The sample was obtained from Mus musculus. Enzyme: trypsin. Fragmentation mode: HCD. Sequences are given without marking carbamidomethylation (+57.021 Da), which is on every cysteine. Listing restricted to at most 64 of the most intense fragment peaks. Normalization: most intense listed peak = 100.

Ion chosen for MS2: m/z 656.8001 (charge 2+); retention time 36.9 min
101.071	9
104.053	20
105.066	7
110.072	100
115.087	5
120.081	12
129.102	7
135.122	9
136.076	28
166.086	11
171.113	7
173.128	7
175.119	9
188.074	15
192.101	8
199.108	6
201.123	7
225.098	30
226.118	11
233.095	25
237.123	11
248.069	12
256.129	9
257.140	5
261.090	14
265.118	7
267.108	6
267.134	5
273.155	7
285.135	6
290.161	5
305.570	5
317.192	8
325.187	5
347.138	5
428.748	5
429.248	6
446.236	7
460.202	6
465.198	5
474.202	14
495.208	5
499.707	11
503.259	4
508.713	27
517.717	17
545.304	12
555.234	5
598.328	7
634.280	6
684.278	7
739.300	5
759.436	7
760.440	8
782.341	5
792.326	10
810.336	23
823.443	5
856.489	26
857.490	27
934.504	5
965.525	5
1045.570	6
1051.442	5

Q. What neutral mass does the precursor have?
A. 1311.586 Da, the result of (m/z minus 1.00728) times 2.

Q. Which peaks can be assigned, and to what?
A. 110.072 is imm. H | 120.081 is imm. F | 166.086 is y1 | 225.098 is b2 | 465.198 is b9-18^2 | 474.202 is b9^2 | 503.259 is y4 | 508.713 is b10-18^2 | 517.717 is b10^2 | 739.300 is b7 | 782.341 is a8 | 792.326 is b8-18 | 810.336 is b8

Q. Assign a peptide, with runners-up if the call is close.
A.
  HSLGDNDAHSIF	almost certain